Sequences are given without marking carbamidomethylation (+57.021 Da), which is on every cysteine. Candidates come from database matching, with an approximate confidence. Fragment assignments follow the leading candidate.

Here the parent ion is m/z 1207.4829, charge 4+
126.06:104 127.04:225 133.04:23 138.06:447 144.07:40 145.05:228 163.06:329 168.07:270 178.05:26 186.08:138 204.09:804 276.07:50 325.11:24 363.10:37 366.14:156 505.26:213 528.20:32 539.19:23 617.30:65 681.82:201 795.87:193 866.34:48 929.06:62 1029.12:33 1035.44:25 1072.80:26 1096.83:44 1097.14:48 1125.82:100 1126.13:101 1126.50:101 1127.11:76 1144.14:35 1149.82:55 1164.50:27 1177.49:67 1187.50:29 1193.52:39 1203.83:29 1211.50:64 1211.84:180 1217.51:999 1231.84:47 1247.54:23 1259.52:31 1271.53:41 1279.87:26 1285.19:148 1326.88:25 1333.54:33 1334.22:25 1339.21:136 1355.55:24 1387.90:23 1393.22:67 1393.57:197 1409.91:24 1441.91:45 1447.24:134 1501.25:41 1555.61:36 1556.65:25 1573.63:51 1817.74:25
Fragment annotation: {"133.04": "a1", "138.06": "HexNAc fragment oxonium", "144.07": "HexNAc fragment oxonium", "168.07": "HexNAc-2H2O oxonium", "186.08": "HexNAc-H2O oxonium", "204.09": "HexNAc oxonium", "276.07": "b2", "363.10": "b3", "366.14": "HexHexNAc oxonium", "505.26": "y4", "528.20": "Hex2HexNAc oxonium", "617.30": "y10²⁺", "681.82": "y11²⁺", "795.87": "y13²⁺", "866.34": "b8", "1029.12": "y26³⁺", "1149.82": "Y0³⁺", "1217.51": "Y1³⁺", "1285.19": "Y2³⁺", "1339.21": "Y3³⁺"}
Potential peptides:
#1 CDSGFALDSEERN[Glycan:HexNAc2Hex6]CTDIDECRISPDLCGR with an M+1 precursor - 90%
Modified residues: an N-glycan of composition HexNAc2Hex6 on N13 | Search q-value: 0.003 | Protein: Fibrillin-1 (FBN1, P35555) | Residues the ladder does not order: C1-D2, G4-D8, S9-D16, I17-D18, C20-D25, L26-R29

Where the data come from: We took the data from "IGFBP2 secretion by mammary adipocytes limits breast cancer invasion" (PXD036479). Species sampled: Homo sapiens. The study asks how IGFBP2 secreted by breast adipocytes limits breast cancer invasion. To find IGFBP2 binding partners, MDA-MB-231 cells were incubated with fibroblast-conditioned medium containing IGFBP2-Clover or recombinant GFP as control, and the medium was cross-linked and GFP-trap immunoprecipitated for label-free proteomics. Conditions of this sample: material: conditioned medium; extract: GFP-trap immunoprecipitation after DTBP cross-linking. Digestion protease: trypsin. Data were collected with HCD fragmentation on Q Exactive HF.